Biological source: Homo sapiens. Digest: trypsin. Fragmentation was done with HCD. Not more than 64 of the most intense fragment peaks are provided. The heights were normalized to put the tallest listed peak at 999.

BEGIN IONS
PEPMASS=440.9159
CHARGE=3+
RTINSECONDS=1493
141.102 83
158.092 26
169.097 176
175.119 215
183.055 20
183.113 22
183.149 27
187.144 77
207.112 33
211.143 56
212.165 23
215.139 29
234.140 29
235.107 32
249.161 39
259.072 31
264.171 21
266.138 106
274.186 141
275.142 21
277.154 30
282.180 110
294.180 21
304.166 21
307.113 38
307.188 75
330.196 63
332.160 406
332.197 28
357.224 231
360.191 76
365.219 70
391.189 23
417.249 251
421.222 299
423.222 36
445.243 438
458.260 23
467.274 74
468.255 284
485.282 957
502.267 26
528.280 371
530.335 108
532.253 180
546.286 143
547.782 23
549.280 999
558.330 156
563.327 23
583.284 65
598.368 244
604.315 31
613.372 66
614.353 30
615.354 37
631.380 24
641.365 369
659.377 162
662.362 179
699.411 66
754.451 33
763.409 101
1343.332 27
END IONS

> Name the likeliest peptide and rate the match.
#1 LPAYLTIQM(ox)VR, 0.99

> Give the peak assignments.
141.102: int. PA-CO
158.092: y1-NH3
169.097: int. PA
175.119: y1
183.149: a2
187.144: int. LT-CO
207.112: int. AY-CO
211.143: b2
215.139: int. LT
235.107: int. AY
249.161: int. YL-CO
264.171: b3-H2O
274.186: y2
275.142: y4²⁺
277.154: int. YL
282.180: b3
332.160: int. PAY
357.224: y3-CH4SO
417.249: a4
421.222: y3
445.243: b4
485.282: y4-CH4SO
530.335: a5
532.253: y4-NH3
546.286: int. PAYLT
549.280: y4
558.330: b5
598.368: y5-CH4SO
631.380: a6
641.365: b6-H2O
659.377: b6
662.362: y5
699.411: y6-CH4SO
754.451: b7-H2O
763.409: y6

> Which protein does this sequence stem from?
Ubiquitin carboxyl-terminal hydrolase 14 (USP14, P54578), residues 320 to 330.

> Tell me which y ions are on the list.
y1, y2, y3, y4, y5 and y6.

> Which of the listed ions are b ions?
b2, b3, b4, b5 and b6.